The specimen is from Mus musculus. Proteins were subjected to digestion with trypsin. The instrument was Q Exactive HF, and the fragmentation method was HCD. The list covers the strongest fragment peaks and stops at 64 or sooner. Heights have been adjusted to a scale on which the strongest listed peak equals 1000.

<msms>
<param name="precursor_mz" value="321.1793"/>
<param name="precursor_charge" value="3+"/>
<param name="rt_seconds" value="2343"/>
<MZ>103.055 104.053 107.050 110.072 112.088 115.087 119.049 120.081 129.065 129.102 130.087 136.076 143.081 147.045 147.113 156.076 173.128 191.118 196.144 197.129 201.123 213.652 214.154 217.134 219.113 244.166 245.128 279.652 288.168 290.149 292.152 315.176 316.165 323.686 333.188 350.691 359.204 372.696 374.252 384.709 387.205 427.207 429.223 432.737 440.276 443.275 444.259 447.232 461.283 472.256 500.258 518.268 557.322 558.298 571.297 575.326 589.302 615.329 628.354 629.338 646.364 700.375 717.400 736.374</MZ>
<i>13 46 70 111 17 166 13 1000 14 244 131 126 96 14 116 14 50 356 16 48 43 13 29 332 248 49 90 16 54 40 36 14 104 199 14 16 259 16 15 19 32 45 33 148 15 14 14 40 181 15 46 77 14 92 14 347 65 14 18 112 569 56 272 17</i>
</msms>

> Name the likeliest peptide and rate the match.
{"PFAANSRAK": "99%"}

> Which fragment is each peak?
- R-NH3 immonium, 112.088
- internal AA-CO, 115.087
- F immonium, 120.081
- y1-H2O, 129.102
- y1-NH3, 130.087
- internal AA, 143.081
- y1, 147.113
- internal FA-CO, 191.118
- y2-NH3, 201.123
- a2, 217.134
- internal FA, 219.113
- b2, 245.128
- y5-NH3 2+, 279.652
- y5 2+, 288.168
- internal FAA, 290.149
- parent-H2O 3+, 315.176
- b3, 316.165
- y6 2+, 323.686
- y7-NH3 2+, 350.691
- y7 2+, 359.204
- b7 2+, 372.696
- y3, 374.252
- b4, 387.205
- internal ANSR, 429.223
- y8 2+, 432.737
- y4-H2O, 443.275
- y4-NH3, 444.259
- y4, 461.283
- y5-NH3, 558.298
- y5, 575.326
- y6-H2O, 628.354
- y6-NH3, 629.338
- y6, 646.364
- y7-NH3, 700.375
- y7, 717.400

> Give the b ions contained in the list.
b2, b3, b4 and b7.

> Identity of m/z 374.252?
That's y3 at m/z 374.252, in other words the last 3 residues (RAK), charge 1+.

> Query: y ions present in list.
y1, y3, y4, y5, y6, y7 and y8.

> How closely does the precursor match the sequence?
m/z (calc) = 321.1786; error = +2.0 ppm.